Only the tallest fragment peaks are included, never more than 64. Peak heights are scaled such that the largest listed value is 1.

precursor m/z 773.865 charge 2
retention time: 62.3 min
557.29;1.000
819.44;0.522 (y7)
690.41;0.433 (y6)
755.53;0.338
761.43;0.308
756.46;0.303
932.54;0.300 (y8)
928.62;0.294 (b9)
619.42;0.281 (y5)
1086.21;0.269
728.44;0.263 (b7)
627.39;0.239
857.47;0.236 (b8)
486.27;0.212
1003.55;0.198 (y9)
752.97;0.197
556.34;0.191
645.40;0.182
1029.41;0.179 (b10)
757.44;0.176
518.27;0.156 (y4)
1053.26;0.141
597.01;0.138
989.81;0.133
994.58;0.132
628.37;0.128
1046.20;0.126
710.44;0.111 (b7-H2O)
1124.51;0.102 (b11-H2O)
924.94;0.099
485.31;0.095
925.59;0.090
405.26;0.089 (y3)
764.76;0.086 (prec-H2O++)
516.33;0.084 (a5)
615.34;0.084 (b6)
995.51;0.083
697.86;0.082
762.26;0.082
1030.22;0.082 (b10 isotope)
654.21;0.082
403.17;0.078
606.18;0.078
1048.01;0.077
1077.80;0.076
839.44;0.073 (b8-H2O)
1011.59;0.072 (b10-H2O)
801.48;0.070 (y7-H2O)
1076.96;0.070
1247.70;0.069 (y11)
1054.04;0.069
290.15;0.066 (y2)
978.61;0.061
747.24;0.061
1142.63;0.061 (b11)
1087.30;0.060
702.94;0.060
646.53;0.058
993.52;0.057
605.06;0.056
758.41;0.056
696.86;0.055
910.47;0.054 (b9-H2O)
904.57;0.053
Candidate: GLEDEALEATLDDR
Posterior probability: 0.99
Could also be: none
Calculated monoisotopic mass: 1545.7158 Da | Explained intensity: 40% | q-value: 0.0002 | Protein: DNA repair and recombination protein RadA (radA, Q48328) | Taxon: Haloferax volcanii | Order not shown by the fragments: G1-E3, D4-E5, D13-R14

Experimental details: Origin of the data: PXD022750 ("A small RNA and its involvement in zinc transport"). Source species: Haloferax volcanii. Conditions of this sample: strain: H66; genotype: wild type; material: cells; extract: cytosolic fraction; medium: Hv-Ca medium with uracil; time: exponential phase (OD650 0.6-0.74). The protein sample was treated with trypsin for digestion. Setup: LTQ Orbitrap Velos, CID. MS2 resolution: low (0.5 m/z tolerance).